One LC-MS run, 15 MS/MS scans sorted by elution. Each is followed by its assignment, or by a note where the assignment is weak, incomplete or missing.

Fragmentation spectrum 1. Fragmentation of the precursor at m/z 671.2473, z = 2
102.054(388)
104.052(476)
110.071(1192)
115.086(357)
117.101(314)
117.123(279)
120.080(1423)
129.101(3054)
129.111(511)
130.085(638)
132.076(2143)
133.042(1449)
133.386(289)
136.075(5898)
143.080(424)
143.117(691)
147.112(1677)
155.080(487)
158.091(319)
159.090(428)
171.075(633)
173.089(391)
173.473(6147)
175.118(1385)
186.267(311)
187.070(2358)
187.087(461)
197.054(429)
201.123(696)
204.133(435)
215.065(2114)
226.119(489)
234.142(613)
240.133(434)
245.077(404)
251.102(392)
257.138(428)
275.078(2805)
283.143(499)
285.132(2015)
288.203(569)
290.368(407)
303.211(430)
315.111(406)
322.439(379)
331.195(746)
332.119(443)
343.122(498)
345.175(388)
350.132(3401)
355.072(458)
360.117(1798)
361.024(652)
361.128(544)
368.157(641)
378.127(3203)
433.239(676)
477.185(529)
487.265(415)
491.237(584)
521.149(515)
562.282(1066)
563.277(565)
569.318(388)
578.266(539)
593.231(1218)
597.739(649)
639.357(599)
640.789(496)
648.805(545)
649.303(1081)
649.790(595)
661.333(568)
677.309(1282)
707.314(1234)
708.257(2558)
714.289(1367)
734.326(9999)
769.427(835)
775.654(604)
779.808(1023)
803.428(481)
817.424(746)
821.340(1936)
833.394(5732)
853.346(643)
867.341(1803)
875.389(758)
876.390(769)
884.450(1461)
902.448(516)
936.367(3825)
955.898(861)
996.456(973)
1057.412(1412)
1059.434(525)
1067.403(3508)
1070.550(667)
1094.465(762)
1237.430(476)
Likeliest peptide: NC[Carbamidomethyl]MDIDEC[Carbamidomethyl]ER [near certain, 99%]
Chemical formula: C49H80N16O22S3; Calculated monoisotopic mass: 1340.4795 Da; Explained intensity: 20%; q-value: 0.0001; Measured neutral mass: 1340.480 Da
Fragment matches: y(1) +R 175.118; y(4) +EC[Carbamidomethyl]E 593.231; y(5) +D 708.257; y(6) +I 821.340; y(7) +D 936.367; y(8) +M 1067.403; b(2) +NC[Carbamidomethyl] 275.078; b(4) +MD 521.149; y(1)-NH3 158.091; a(3) 378.127; imm E 102.054; imm M 104.052; imm R 129.111; imm C(cam) 133.042

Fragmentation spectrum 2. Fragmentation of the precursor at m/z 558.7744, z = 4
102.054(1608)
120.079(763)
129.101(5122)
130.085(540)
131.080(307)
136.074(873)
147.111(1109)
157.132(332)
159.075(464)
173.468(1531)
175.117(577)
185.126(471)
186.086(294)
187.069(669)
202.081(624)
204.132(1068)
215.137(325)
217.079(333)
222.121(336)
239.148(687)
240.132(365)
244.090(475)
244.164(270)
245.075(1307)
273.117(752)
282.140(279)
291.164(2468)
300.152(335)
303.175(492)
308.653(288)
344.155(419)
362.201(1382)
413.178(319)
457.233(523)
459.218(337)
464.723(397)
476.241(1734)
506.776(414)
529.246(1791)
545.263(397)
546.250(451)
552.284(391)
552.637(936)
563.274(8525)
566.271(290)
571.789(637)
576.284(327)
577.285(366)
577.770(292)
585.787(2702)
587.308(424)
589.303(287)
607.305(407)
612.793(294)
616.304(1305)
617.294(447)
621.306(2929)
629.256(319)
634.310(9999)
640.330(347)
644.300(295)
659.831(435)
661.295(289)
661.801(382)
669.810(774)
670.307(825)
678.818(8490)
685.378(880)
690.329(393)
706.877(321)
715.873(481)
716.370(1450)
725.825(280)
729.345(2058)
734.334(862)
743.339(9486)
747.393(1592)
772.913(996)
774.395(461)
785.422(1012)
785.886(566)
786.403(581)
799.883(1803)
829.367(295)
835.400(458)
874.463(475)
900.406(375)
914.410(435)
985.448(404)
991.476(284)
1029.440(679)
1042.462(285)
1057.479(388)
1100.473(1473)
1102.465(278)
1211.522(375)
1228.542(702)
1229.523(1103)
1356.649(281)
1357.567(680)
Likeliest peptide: KQAEAERDELADELASNASGK [near certain, 99%]
Chemical formula: C90H150N28O38; Calculated monoisotopic mass: 2231.0666 Da; Explained intensity: 72%; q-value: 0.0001; Measured neutral mass: 2231.068 Da
Fragment matches: y(1) +K 147.111; y(2) +G 204.132; y(3) +S 291.164; y(4) +A 362.201; y(5) +N 476.241; y(6) +S 563.274; y(6)++ 282.140; y(7) +A 634.310; y(8) +L 747.393; b(4) 457.233; b(8)++ 464.723; b(9) +E 1057.479; b(9)++ 529.246; b(10)++ +L 585.787; b(11)++ +A 621.306; b(12)++ +D 678.818; b(13)++ +E 743.339; b(14)++ +L 799.883; b(15)++ +A 835.400; y(1)-H2O 129.101; y(1)-NH3 130.085; y(5)-NH3 459.218; y(6)-H2O 545.263; y(6)-NH3 546.250; y(7)-H2O 616.304; y(7)-H2O++ 308.653; y(13)-NH3++ 644.300; b(2)-H2O 239.148; b(2)-NH3 240.132; b(2)-H2O++ 120.079; b(11)-NH3++ 612.793; b(12)-H2O++ 669.810; b(12)-NH3++ 670.307; b(13)-H2O++ 734.334; internal AS-CO 131.080; internal LA-CO 157.132; internal AS 159.075; internal LA 185.126; internal NA 186.086; internal AD 187.069; internal SN 202.081; internal DE-CO 217.079; internal DE 245.075; internal ASN 273.117; internal LAD 300.152; internal ASNA 344.155; imm E 102.054

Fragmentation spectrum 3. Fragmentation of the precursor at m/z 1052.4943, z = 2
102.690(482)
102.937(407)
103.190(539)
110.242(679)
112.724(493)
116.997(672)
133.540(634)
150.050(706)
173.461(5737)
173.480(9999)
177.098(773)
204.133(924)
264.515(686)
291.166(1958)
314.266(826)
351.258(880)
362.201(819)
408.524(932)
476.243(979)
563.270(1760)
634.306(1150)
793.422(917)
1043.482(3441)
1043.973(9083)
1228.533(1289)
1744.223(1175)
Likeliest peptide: QAEAERDELADELASNASGK [very likely, 90%]
Chemical formula: C84H138N26O37; Calculated monoisotopic mass: 2102.9716 Da; Explained intensity: 45%; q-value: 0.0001; Measured neutral mass: 2102.974 Da
Fragment matches: y(2) +GK 204.133; y(3) +S 291.166; y(4) +A 362.201; y(5) +N 476.243; y(6) +S 563.270; y(7) +A 634.306; b(11) 1228.533; parent-H2O++ 1043.482; parent-NH3++ 1043.973

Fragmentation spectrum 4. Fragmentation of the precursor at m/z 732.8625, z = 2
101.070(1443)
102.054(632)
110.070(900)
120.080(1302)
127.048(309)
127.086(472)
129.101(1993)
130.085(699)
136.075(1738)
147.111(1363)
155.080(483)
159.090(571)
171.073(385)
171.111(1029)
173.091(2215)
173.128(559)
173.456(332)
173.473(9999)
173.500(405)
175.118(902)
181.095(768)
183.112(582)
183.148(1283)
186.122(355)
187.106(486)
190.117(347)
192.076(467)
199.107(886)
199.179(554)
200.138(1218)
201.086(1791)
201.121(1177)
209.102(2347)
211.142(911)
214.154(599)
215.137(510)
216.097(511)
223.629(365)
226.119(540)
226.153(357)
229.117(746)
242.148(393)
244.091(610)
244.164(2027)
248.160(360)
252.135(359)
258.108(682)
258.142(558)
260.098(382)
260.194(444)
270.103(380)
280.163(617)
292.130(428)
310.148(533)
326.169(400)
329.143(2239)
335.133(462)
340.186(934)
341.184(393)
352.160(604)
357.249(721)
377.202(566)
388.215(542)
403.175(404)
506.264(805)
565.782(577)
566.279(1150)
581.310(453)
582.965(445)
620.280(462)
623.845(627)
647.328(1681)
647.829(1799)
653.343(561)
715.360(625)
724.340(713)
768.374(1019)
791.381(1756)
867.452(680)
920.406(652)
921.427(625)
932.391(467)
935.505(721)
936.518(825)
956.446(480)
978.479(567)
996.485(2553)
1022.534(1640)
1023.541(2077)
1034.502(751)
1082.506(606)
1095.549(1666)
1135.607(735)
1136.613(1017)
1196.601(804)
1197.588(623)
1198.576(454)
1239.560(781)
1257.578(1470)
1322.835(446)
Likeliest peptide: GNPTVEVDLYTEK [near certain, 99%]
Chemical formula: C64H101N15O24; Calculated monoisotopic mass: 1463.7144 Da; Explained intensity: 22%; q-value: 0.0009; Measured neutral mass: 1463.710 Da
Fragment matches: y(1) +K 147.111; y(3) +TE 377.202; y(5) +LY 653.343; y(6) +D 768.374; y(7) +V 867.452; y(8) +E 996.485; y(9) +V 1095.549; y(10) +T 1196.601; y(11)++ +P 647.328; y(1)-H2O 129.101; y(1)-NH3 130.085; y(2)-H2O 258.142; y(8)-H2O 978.479; b(4)-H2O 352.160; parent-NH3++ 724.340; imm E 102.054; imm Y 136.075; y(11)++ 13C 647.829

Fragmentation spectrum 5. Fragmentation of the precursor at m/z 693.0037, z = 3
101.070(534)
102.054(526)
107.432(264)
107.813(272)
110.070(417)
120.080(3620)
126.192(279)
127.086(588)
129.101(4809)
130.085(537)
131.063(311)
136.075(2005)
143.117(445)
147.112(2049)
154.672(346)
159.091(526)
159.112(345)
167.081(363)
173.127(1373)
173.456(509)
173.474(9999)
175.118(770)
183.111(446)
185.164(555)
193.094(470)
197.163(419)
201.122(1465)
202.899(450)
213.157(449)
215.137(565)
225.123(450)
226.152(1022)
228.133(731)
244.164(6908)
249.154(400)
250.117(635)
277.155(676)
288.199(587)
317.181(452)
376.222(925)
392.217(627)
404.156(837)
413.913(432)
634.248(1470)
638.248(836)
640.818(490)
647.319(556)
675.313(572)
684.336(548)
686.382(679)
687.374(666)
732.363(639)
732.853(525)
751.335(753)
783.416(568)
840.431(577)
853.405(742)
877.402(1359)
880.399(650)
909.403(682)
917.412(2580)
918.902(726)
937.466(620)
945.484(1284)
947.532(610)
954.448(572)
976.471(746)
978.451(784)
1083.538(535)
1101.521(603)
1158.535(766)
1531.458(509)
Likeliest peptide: KIGDEYFTFVTEC[Carbamidomethyl]KDPK [very likely, 90%]
Chemical formula: C94H141N21O30S; Calculated monoisotopic mass: 2075.9874 Da; Explained intensity: 41%; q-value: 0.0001; Measured neutral mass: 2075.989 Da
Fragment matches: y(1) +K 147.112; y(2) +P 244.164; y(5) +C[Carbamidomethyl]KD 647.319; y(7) +TE 877.402; y(8) +V 976.471; b(7) 853.405; b(8) +T 954.448; b(9) +F 1101.521; b(15)++ 917.412; y(1)-H2O 129.101; y(1)-NH3 130.085; y(2)-H2O 226.152; y(15)-H2O++ 909.403; internal C[Carbamidomethyl]KD 404.156; imm E 102.054; imm F 120.080; imm Y 136.075

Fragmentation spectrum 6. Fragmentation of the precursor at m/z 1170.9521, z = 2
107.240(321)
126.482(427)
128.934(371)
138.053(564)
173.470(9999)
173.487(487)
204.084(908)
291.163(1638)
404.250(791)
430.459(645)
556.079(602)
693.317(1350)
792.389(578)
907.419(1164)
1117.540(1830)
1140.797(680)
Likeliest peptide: DNDTGC[Carbamidomethyl]C[Carbamidomethyl]GDNDPIDVC[Carbamidomethyl]EIGSK [very likely, 90%]
Chemical formula: C89H141N27O41S3; Calculated monoisotopic mass: 2339.8940 Da; Explained intensity: 33%; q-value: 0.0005; Measured neutral mass: 2339.890 Da
Fragment matches: y(3) +GSK 291.163; y(4) +I 404.250; y(6) +C[Carbamidomethyl]E 693.317; y(7) +V 792.389; y(8) +D 907.419; y(10) +PI 1117.540

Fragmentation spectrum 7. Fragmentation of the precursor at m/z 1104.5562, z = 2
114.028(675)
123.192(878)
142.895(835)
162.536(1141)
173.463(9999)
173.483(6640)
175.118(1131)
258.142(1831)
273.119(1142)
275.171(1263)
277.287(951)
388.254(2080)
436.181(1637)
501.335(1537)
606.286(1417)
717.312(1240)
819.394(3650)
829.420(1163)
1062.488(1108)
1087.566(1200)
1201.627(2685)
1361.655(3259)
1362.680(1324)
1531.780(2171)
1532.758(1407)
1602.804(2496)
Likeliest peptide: SGQYGLAGIC[Carbamidomethyl]NGGGGASSILIQK [very likely, 90%]
Chemical formula: C93H154N28O32S; Calculated monoisotopic mass: 2207.1005 Da; Explained intensity: 33%; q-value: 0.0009; Measured neutral mass: 2207.098 Da
Fragment matches: y(2) +QK 275.171; y(3) +I 388.254; y(4) +L 501.335; y(16) 1531.780; y(17) +A 1602.804; b(3) +SGQ 273.119; b(4) +Y 436.181; b(6) +GL 606.286; y(2)-NH3 258.142; b(8)-NH3 717.312; b(9)-H2O 829.420

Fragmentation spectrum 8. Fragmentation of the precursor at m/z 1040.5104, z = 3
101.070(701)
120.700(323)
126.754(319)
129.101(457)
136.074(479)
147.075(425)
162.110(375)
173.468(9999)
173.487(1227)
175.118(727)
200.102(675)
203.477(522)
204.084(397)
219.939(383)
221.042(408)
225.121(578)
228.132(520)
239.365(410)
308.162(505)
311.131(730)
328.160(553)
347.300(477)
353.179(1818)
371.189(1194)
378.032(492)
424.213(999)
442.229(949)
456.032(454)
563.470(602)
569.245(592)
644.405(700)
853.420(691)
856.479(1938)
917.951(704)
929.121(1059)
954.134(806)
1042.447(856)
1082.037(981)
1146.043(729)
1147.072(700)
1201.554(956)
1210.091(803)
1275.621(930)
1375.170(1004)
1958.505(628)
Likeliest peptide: ELQAQMQETQVQIQMDM[Oxidation]SKPDLTAALR [toss-up, 50%] / ELQAQMQETQVQIQM[Oxidation]DMSKPDLTAALR [toss-up, 40%]
The peaks do not settle the modification site.
Measured neutral mass: 3118.509 Da
Fragment matches (best match): y(1) +R 175.118; y(6) 644.405; y(8) +PD 856.479; y(15)++ 853.420; y(20)++ 1146.043; y(21)++ +Q 1210.091; y(22)++ +M 1275.621; y(24)++ +AQ 1375.170; b(3) +ELQ 371.189; b(4) +A 442.229; b(2)-H2O 225.121; b(3)-H2O 353.179; b(4)-H2O 424.213; b(9)-NH3 1042.447; internal QAQ 328.160; imm Q 101.070

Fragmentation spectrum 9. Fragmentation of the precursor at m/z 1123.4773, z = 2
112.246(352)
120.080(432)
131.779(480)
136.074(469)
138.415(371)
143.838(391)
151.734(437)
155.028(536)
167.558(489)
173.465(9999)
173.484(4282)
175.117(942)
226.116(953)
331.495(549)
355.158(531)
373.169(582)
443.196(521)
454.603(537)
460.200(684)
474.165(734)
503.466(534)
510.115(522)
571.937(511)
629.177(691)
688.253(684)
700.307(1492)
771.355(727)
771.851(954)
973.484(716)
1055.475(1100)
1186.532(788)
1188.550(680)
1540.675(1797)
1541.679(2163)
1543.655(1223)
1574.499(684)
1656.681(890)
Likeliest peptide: DMSGTVDPQEMGQAVSSMGYR [very likely, 90%]
Chemical formula: C90H144N26O35S3; Calculated monoisotopic mass: 2244.9450 Da; Explained intensity: 25%; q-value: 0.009; Measured neutral mass: 2244.940 Da
Fragment matches: y(1) +R 175.117; y(6) 700.307; y(10) 1055.475; y(11) +M 1186.532; y(14) +PQE 1540.675; b(5)-H2O 474.165; b(7)-H2O 688.253; imm Y 136.074; y(14) 13C 1541.679

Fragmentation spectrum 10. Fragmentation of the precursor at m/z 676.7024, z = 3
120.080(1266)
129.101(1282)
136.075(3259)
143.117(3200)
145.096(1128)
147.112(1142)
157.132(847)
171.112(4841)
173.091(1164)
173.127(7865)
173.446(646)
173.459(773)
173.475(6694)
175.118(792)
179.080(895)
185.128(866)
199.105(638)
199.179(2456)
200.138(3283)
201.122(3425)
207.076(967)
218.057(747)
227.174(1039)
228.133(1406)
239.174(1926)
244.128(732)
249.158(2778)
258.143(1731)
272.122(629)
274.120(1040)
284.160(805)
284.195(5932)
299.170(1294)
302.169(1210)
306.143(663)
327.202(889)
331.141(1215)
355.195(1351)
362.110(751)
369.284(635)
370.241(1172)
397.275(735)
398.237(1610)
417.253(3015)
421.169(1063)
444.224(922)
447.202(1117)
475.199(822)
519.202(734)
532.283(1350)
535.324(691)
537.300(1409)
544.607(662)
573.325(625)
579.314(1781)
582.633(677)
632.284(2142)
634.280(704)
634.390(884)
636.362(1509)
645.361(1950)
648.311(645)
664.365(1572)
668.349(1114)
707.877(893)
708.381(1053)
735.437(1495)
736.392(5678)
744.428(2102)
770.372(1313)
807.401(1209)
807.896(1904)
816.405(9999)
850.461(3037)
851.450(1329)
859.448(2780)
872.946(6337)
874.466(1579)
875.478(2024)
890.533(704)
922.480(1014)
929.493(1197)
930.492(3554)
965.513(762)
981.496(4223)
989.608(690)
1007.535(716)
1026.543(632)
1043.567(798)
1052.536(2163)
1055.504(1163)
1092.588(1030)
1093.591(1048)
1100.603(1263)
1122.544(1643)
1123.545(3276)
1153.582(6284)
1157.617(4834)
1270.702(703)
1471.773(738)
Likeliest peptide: VAIIC[Carbamidomethyl]GSGLGGLADVLDNRK [near certain, 99%]
Chemical formula: C86H150N26O28S; Calculated monoisotopic mass: 2027.0834 Da; Explained intensity: 44%; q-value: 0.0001; Measured neutral mass: 2027.085 Da
Fragment matches: y(1) +K 147.112; y(3) +NR 417.253; y(4) +D 532.283; y(5) +L 645.361; y(6) +V 744.428; y(7) +D 859.448; y(8) +A 930.492; y(9) +L 1043.567; y(10) +G 1100.603; y(11) +G 1157.617; y(11)++ 579.314; y(12) +L 1270.702; y(13)++ +G 664.365; y(14)++ +S 707.877; y(15) +G 1471.773; y(15)++ 736.392; y(16)++ +C[Carbamidomethyl] 816.405; y(17)++ +I 872.946; y(18)++ +I 929.493; b(2) +VA 171.112; b(3) +I 284.195; b(4) +I 397.275; y(1)-H2O 129.101; y(9)-NH3 1026.543; y(16)-H2O++ 807.401; y(16)-NH3++ 807.896; a(2) 143.117; a(4) 369.284; internal GLG 228.133; internal SGL 258.143; internal GGLA 299.170; internal IC[Carbamidomethyl]G 331.141; internal C[Carbamidomethyl]GSG 362.110; internal IIC[Carbamidomethyl]G 444.224; y(14)++ 13C 708.381

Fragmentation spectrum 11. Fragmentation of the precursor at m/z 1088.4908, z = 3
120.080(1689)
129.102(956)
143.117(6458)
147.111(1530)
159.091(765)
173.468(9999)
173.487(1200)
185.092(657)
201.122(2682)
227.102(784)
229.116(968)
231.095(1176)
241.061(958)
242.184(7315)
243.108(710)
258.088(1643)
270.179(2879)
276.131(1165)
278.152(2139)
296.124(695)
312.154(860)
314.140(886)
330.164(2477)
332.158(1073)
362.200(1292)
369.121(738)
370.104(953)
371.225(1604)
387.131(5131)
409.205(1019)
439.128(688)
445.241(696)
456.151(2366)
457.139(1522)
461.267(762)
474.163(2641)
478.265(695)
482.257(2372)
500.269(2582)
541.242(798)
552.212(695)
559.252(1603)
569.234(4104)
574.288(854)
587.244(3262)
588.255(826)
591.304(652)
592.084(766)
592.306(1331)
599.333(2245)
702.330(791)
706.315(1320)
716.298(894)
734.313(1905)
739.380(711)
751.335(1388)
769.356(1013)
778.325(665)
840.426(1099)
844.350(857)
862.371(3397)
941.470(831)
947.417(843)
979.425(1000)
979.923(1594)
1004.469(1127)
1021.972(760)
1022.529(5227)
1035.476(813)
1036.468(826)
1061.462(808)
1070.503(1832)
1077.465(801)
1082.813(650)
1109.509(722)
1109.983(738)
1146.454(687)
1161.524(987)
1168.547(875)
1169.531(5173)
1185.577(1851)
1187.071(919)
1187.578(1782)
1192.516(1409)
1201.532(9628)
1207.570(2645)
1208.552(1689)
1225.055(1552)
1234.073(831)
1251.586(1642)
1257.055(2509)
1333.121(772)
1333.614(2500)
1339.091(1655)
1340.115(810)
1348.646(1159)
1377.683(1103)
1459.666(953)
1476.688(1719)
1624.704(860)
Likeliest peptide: C[Carbamidomethyl]PESLFQPSFLGM[Oxidation]ESC[Carbamidomethyl]GIHETTFNSIMK [near certain, 99%]
Chemical formula: C141H215N35O46S4; Calculated monoisotopic mass: 3262.4443 Da; Explained intensity: 46%; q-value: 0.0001; Measured neutral mass: 3262.451 Da
Fragment matches: y(1) +K 147.111; y(2) +M 278.152; y(4) +SI 478.265; y(5) +N 592.306; y(6) +F 739.380; y(7) +T 840.426; y(8) +T 941.470; y(9) +E 1070.503; y(10) +H 1207.570; y(12) +GI 1377.683; y(13)++ +C[Carbamidomethyl] 769.356; y(17)++ 979.425; y(19)++ +FL 1109.509; y(21)++ +PS 1201.532; y(23)++ +FQ 1339.091; b(2) +C[Carbamidomethyl]P 258.088; b(3) +E 387.131; b(4) +S 474.163; b(5) +L 587.244; b(6) +F 734.313; b(7) +Q 862.371; y(1)-H2O 129.102; y(5)-H2O 574.288; y(17)-CH4SO++ 947.417; y(21)-CH4SO++ 1169.531; y(21)-H2O++ 1192.516; y(22)-NH3++ 1257.055; b(3)-H2O 369.121; b(4)-H2O 456.151; b(5)-H2O 569.234; b(6)-H2O 716.298; b(7)-H2O 844.350; a(5) 559.252; a(6) 706.315; parent-NH3+++ 1082.813; internal ESL-H2O 312.154; internal ESL 330.164; internal PSF 332.158; internal PSFL 445.241; imm F 120.080; y(17)++ 13C 979.923

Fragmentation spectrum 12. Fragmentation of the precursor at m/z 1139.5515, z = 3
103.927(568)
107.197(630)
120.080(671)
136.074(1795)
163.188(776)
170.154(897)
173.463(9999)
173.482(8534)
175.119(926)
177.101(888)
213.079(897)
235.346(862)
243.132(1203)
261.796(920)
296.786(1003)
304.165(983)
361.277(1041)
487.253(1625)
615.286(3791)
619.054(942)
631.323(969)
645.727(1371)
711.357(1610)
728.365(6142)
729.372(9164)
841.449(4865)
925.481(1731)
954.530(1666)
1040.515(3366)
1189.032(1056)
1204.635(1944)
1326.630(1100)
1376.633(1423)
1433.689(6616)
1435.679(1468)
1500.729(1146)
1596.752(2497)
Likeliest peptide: IEGSDKVPVDPSTYGQFYGGDSYIILYNYR [very likely, 90%]
Chemical formula: C157H226N36O50; Calculated monoisotopic mass: 3415.6249 Da; Explained intensity: 55%; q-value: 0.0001; Measured neutral mass: 3415.633 Da
Fragment matches: y(1) +R 175.119; y(4) +YNY 615.286; y(5) +L 728.365; y(6) +I 841.449; y(7) +I 954.530; y(9) +SY 1204.635; y(12) +GGD 1433.689; y(13) +Y 1596.752; b(2) +IE 243.132; b(7) 729.372; b(9) +PV 925.481; b(10) +D 1040.515; b(7)-H2O 711.357; imm F 120.080; imm Y 136.074

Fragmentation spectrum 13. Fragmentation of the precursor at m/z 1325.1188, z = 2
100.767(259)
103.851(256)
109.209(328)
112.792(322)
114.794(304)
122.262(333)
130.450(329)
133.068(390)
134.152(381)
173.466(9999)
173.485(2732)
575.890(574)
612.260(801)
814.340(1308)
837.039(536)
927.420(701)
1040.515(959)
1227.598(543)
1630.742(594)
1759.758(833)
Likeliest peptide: SAVNSATFLESC[Carbamidomethyl]GVADLITTC[Carbamidomethyl]YGGR [toss-up, 60%]
Measured neutral mass: 2648.223 Da
Fragment matches: y(5) 612.260; y(7) +TT 814.340; y(8) +I 927.420; y(9) +L 1040.515

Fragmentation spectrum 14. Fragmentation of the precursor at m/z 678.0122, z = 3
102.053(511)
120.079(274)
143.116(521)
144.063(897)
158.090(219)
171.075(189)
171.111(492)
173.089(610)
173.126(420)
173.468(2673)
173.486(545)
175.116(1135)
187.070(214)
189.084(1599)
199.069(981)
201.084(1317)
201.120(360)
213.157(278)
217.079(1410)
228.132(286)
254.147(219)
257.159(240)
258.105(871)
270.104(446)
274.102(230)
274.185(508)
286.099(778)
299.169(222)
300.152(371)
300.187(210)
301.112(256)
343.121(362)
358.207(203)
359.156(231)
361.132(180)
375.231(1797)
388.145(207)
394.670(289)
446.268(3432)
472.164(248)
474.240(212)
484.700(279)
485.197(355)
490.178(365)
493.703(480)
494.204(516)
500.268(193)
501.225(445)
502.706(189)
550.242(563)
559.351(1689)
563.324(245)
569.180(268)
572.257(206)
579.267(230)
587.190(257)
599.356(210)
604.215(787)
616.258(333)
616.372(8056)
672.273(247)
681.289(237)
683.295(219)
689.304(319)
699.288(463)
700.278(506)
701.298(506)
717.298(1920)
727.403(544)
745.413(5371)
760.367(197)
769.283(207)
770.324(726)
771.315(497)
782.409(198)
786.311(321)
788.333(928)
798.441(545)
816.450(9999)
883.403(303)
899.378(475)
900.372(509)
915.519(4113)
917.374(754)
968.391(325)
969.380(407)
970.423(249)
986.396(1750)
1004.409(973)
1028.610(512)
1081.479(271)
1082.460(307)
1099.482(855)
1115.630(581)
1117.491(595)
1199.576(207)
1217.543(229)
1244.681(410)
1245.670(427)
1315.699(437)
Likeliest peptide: DTSGENIAESLVAEGLATVR [near certain, 99%]
Chemical formula: C84H142N24O34; Calculated monoisotopic mass: 2031.0120 Da; Explained intensity: 79%; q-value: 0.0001; Measured neutral mass: 2031.015 Da
Fragment matches: y(1) +R 175.116; y(2) +V 274.185; y(3) +T 375.231; y(4) +A 446.268; y(5) +L 559.351; y(6) +G 616.372; y(7) +E 745.413; y(8) +A 816.450; y(9) +V 915.519; y(11) +SL 1115.630; y(12) +E 1244.681; y(13) +A 1315.699; b(2) +DT 217.079; b(4) +SG 361.132; b(5) +E 490.178; b(6) +N 604.215; b(7) +I 717.298; b(8) +A 788.333; b(9) +E 917.374; b(10) +S 1004.409; b(11) +L 1117.491; y(1)-NH3 158.090; y(2)-NH3 257.159; y(3)-NH3 358.207; y(7)-H2O 727.403; y(8)-H2O 798.441; b(2)-H2O 199.069; b(3)-H2O 286.099; b(4)-H2O 343.121; b(5)-H2O 472.164; b(6)-NH3 587.190; b(7)-H2O 699.288; b(7)-NH3 700.278; b(8)-H2O 770.324; b(8)-NH3 771.315; b(10)-H2O 986.396; b(11)-H2O 1099.482; a(2) 189.084; a(7) 689.304; internal VA-CO 143.116; internal VA 171.111; internal AT 173.089; internal SL-CO 173.126; internal GE 187.070; internal AE 201.084; internal SL 201.120; internal LV 213.157; internal NI 228.132; internal AEG 258.105; internal SGE 274.102; internal NIA 299.169; internal VAE 300.152; internal SLV 300.187; internal GEN 301.112; internal SGEN 388.145; imm E 102.053

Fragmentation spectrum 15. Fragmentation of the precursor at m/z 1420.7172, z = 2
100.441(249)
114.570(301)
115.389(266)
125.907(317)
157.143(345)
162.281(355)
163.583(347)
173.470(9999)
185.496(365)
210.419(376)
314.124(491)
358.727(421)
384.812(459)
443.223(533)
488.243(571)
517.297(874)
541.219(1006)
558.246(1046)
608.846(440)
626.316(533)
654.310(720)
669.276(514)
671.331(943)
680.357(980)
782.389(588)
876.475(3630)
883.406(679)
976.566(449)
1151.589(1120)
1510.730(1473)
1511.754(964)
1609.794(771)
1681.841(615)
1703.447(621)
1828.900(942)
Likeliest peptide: LSENNIQTIFAVTEEFQPVYQELK [very likely, 90%]
Chemical formula: C129H198N30O42; Calculated monoisotopic mass: 2839.4280 Da; Explained intensity: 40%; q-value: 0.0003; Measured neutral mass: 2839.420 Da
Fragment matches: y(4) 517.297; y(5) +Y 680.357; y(7) +PV 876.475; y(9) +FQ 1151.589; y(12) +TEE 1510.730; y(13) +V 1609.794; b(5) 558.246; b(6) +I 671.331; b(5)-NH3 541.219; b(6)-NH3 654.310; b(8)-NH3 883.406; internal QPVY 488.243

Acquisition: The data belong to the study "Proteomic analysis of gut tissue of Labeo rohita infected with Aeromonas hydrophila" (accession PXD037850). Source species: Labeo rohita. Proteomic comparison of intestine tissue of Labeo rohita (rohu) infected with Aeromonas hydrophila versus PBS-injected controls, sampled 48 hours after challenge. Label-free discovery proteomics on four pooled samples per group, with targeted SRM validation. Sample details: material: intestine tissue; treatment: vehicle (PBS injection); time: 48 hours post infection. The protease used was trypsin. Precursors were fragmented using HCD; instrument: Orbitrap Fusion.